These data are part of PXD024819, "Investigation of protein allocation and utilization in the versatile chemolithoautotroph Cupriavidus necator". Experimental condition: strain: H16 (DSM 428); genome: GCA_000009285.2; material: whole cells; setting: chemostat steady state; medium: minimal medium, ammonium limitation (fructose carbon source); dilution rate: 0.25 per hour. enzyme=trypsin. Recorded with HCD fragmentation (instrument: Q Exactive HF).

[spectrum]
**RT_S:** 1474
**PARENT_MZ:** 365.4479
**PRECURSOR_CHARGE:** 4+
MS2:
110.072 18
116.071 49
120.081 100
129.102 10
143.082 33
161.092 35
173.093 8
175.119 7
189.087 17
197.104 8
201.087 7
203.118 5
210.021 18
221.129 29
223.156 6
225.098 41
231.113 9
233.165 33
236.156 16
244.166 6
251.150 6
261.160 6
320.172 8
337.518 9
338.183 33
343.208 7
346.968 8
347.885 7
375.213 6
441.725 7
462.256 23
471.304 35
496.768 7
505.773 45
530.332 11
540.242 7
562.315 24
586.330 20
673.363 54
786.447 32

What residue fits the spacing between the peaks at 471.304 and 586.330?
Observed difference: 115.026. Matching residue: asparagine (N) with deamidation. Residue mass: 115.027.

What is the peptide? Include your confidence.
STFISHISN[Deamidated]ARPK - 99%

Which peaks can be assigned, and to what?
immonium F	120.081
y6	673.363
y9 2+	505.773
internal-SH	225.098
y4	471.304
a2	161.092
internal-FI-CO	233.165
internal-ISH	338.183
y7	786.447
y10 2+	562.315
y8 2+	462.256
y5	586.330
immonium H	110.072
b2	189.087
y4 2+	236.156
y1-H2O	129.102
y9 3+	337.518
internal-ISH-H2O	320.172
internal-SH-CO	197.104
y9-H2O 2+	496.768
y10 3+	375.213
internal-FI	261.160
internal-HI	251.150
internal-HI-CO	223.156
y2	244.166